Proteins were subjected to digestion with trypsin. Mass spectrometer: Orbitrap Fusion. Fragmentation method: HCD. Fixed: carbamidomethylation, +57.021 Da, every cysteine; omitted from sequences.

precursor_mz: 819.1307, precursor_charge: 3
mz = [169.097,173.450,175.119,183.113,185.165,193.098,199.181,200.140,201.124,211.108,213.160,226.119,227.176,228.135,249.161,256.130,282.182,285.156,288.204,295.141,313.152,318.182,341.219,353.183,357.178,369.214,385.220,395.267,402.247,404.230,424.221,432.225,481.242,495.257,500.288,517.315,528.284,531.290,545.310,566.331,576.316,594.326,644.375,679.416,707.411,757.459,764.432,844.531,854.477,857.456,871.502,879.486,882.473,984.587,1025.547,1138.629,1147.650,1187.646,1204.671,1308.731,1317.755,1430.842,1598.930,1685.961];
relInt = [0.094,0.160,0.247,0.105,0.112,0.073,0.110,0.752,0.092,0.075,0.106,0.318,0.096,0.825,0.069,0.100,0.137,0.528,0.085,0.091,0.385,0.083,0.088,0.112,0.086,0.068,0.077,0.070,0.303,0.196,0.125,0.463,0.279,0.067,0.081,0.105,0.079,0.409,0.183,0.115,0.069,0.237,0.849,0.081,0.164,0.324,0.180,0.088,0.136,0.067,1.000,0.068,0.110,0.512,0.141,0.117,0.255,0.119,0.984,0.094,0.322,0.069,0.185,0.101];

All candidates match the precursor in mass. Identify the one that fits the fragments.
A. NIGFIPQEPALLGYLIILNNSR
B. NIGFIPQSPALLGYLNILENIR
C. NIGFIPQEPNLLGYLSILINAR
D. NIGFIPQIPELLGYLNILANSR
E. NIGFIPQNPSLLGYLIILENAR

B - NIGFIPQSPALLGYLNILENIR.

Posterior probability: 0.99
Marked peaks: 169.10 is internal PA; 175.12 is y1; 199.18 is internal LL-CO; 200.14 is a2; 211.11 is b2-NH3; 226.12 is internal PQ; 227.18 is internal LL; 228.14 is b2; 256.13 is internal SPA; 282.18 is internal PAL; 285.16 is b3; 288.20 is y2; 295.14 is internal PQS-H2O; 313.15 is internal PQS; 318.18 is internal IGF; 341.22 is internal LNI; 357.18 is internal LEN; 369.21 is internal SPAL; 385.22 is y3-NH3; 395.27 is internal PALL; 402.25 is y3; 404.23 is a4; 432.23 is b4; 481.24 is internal PQSPA; 517.32 is a5; 528.28 is b5-NH3; 531.29 is y4; 545.31 is b5; 594.33 is y10-NH3^2+; 644.38 is y5; 707.41 is y12-NH3^2+; 757.46 is y6; 854.48 is y7-NH3; 857.46 is b8; 871.50 is y7; 984.59 is y8; 1025.55 is b10; 1138.63 is b11; 1147.65 is y9; 1187.65 is y10-NH3; 1204.67 is y10; 1308.73 is b13; 1317.76 is y11; 1430.84 is y12; 1598.93 is y14; 1685.96 is y15